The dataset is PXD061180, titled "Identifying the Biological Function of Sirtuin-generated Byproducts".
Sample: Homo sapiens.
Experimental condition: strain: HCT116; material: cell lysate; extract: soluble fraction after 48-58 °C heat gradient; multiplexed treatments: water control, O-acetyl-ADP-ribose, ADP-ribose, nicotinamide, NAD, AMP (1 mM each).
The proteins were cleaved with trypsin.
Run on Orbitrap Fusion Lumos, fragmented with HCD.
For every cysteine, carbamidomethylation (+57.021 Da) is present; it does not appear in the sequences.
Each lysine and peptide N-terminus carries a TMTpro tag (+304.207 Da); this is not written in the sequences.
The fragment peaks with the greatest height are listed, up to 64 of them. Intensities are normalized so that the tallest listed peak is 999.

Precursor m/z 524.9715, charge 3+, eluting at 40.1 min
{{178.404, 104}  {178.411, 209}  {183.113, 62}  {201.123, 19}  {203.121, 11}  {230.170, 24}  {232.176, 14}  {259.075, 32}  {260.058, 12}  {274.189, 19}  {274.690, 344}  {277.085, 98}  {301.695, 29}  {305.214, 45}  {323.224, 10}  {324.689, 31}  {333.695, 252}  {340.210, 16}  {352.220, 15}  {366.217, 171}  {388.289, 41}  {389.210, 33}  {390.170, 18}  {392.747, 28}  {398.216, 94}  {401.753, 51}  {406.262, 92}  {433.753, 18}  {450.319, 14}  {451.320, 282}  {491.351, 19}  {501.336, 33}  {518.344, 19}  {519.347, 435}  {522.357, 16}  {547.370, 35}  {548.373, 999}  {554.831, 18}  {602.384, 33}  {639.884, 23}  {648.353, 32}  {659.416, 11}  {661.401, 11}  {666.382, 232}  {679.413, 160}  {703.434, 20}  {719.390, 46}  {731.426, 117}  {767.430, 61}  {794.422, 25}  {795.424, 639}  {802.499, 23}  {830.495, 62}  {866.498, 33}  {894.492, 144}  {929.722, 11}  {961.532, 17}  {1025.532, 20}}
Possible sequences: {"TLM(ox)EVMPK": "99%"}
Modified residues: oxidation on M3; Monoisotopic mass: 1571.8912 Da; Explained intensity: 72%; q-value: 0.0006; Protein: Cytoplasmic FMR1-interacting protein 1 (CYFIP1, Q7L576); Protein positions: 951-958; Protein's organism: Homo sapiens
Assignments:
| m/z | ion |
|---|---|
| 451.320 | y1 |
| 548.373 | y2 |
| 274.690 | y2^2 |
| 679.413 | y3 |
| 340.210 | y3^2 |
| 406.262 | b1 |
| 519.347 | b2 |
| 666.382 | b3 |
| 795.424 | b4 |
| 894.492 | b5 |
| 1025.532 | b6 |
| 661.401 | y3-18 |
| 501.336 | b2-18 |
| 602.384 | b3-64 |
| 731.426 | b4-64 |
| 830.495 | b5-64 |
| 961.532 | b6-64 |
| 491.351 | a2 |
| 767.430 | a4 |
| 866.498 | a5 |
| 259.075 | int M(ox)E-18 |
| 277.085 | int M(ox)E |
| 390.170 | int LM(ox)E |
| 305.214 | cleaved tag |